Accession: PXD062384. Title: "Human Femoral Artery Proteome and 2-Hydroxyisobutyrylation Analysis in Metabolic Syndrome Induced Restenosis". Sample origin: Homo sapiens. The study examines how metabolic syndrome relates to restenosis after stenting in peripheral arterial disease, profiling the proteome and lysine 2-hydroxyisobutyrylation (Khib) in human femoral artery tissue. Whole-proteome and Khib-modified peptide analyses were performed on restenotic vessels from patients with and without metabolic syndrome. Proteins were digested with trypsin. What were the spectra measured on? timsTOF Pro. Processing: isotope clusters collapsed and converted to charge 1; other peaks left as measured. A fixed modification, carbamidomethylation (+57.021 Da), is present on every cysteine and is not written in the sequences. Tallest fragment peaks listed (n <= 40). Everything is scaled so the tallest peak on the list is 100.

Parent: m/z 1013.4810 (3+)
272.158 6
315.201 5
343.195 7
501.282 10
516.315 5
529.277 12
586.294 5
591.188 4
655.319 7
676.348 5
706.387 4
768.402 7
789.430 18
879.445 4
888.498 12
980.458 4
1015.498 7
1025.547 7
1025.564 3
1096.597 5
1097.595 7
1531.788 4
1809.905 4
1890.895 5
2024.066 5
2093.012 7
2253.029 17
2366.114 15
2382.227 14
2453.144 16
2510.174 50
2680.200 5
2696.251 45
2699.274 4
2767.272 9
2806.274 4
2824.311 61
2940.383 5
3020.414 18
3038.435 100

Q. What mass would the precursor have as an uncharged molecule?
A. Taking the proton mass 1.00728 off the m/z and then multiplying by 3 gives 3037.421 Da.

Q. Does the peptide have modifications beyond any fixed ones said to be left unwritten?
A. Modifications to report: none.

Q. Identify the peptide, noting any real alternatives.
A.
1. TLGAWGSLCNSHWDIEDAHVLCQQLK (0.99)

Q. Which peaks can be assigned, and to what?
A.
- y4, 516.315
- y5, 676.348
- y6, 789.430
- y7, 888.498
- y8, 1025.564
- y9, 1096.597
- y17, 2093.012
- y18, 2253.029
- y19, 2366.114
- y20, 2453.144
- y21, 2510.174
- y22, 2696.251
- y23, 2767.272
- y24, 2824.311
- b3, 272.158
- b4, 343.195
- b5, 529.277
- b6, 586.294
- y24-H2O, 2806.274
- b7-H2O, 655.319
- b8-H2O, 768.402
- a4, 315.201
- a5, 501.282
- precursor, 3038.435